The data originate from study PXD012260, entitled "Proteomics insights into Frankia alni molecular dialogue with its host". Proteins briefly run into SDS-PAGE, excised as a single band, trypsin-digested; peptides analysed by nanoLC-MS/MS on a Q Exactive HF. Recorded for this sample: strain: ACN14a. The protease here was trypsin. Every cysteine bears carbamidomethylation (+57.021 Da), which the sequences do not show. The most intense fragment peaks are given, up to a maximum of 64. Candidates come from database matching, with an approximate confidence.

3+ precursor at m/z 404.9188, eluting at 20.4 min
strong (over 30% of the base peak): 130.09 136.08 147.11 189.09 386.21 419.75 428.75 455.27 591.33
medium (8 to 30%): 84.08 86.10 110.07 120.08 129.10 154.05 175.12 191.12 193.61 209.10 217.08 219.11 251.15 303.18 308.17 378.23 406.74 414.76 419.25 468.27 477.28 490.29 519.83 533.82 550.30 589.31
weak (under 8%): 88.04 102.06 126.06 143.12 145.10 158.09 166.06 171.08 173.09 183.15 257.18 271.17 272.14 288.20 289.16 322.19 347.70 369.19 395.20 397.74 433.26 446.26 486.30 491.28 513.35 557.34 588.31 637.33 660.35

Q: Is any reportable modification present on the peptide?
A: Modifications to report: none.

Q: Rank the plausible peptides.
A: RRVELTTPIK [0.99]

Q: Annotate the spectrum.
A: 147.11 y1; 271.17 b4^2; 378.23 b6^2; 428.75 b7^2; 477.28 b8^2; 533.82 b9^2; 129.10 y1-H2O; 130.09 y1-NH3; 419.75 b7-H2O^2; 468.27 b8-H2O^2; 84.08 imm K-NH3; 86.10 imm L/I; 102.06 imm E

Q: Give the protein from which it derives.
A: Large ribosomal subunit protein bL9 (rplI, Q0RAR7), residues 113 to 122.

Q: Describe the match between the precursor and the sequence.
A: Taking 404.9189 as the calculated m/z, the error equals -0.4 ppm.

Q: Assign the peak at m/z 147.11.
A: mz=147.11; ion=y1; description=the last residue (K), charge 1+